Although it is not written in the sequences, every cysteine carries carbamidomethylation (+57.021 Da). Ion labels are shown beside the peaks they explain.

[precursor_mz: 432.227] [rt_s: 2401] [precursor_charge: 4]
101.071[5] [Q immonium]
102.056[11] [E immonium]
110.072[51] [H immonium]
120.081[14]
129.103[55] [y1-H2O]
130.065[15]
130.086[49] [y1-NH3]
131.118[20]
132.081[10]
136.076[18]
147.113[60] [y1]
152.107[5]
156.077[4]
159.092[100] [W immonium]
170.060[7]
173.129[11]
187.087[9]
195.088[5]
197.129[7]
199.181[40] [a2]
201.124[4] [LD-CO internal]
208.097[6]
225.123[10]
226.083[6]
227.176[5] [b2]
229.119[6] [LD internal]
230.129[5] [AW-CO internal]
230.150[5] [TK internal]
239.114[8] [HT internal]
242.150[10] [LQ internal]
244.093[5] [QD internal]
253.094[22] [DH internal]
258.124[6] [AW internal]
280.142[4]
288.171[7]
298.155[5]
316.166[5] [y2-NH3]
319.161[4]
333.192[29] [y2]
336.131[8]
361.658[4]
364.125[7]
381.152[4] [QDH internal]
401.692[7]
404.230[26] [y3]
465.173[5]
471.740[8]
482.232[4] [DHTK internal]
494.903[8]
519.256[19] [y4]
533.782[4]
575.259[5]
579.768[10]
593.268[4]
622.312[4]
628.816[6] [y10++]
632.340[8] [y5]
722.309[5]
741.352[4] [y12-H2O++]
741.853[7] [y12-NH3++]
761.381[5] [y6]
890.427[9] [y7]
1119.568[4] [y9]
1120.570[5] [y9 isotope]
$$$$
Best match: LLQDHTKEELDAWK
Confidence in the match: 99%
Chemical formula: C77H120N20O25; Theoretical neutral mass: 1724.8733 Da; Matched intensity: 70%; Bonds covered: 10 of 13; Species: Mus musculus; Residues whose order the peaks leave open: Q3-D4, T6-K7

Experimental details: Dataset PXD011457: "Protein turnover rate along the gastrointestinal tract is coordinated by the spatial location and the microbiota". The sample is from Mus musculus. Experimental condition: fraction: SAX fraction pH 3. The digest was prepared with trypsin. Precursor fragmentation: HCD.